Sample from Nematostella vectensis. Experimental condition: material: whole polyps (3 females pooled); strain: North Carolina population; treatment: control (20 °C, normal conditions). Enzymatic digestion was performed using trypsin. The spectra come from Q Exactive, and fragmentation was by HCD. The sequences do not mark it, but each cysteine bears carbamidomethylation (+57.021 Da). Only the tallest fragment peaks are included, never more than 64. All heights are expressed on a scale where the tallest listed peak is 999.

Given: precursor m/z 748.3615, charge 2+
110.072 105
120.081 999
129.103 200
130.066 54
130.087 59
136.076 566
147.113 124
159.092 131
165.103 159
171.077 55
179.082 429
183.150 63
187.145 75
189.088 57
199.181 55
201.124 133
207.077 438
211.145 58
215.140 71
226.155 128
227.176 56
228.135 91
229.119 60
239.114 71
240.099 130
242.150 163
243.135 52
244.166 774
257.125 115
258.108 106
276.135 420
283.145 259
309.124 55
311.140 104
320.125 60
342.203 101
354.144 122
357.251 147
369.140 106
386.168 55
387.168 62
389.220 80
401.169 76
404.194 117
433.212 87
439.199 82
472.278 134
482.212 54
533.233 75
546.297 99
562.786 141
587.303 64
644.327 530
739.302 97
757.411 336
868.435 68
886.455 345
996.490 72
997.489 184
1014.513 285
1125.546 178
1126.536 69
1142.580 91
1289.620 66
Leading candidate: (+43.01)-YFQQEIGDDLPK 0.90
Calculated monoisotopic mass: 1494.6991 Da
Mass error: +6.3 ppm
Intensity explained: 75%
Backbone bonds with an ion: 11 of 11
Source protein: phosphoenolpyruvate carboxykinase (GTP) (NEMVEDRAFT_v1g166171, A7S417)
Measured neutral mass: 1494.708 Da
Assignments: Imm-F at 120.081, y2 at 244.166, Imm-Y at 136.076, y6 at 644.327, b1 at 207.077, a1 at 179.082, int(FQ) at 276.135, y8 at 886.455, y7 at 757.411, y9 at 1014.513, y1-18 at 129.103, y9-17 at 997.489, y10-17 at 1125.546, y3 at 357.251, y10-18^2 at 562.786, y4 at 472.278, int(DL-28) at 201.124, int(QE-18) at 240.099, y2-18 at 226.155, y1 at 147.113, b2 at 354.144, int(FQQ) at 404.194, int(QQ) at 257.125, int(QE) at 258.108, b5 at 739.302, y10 at 1142.580, int(IGDD) at 401.169, int(EI-28) at 215.140, y5 at 587.303, int(LP-28) at 183.150, int(DL) at 229.119, y1-17 at 130.087, int(LP) at 211.145, int(QQE) at 386.168, int(EI) at 243.135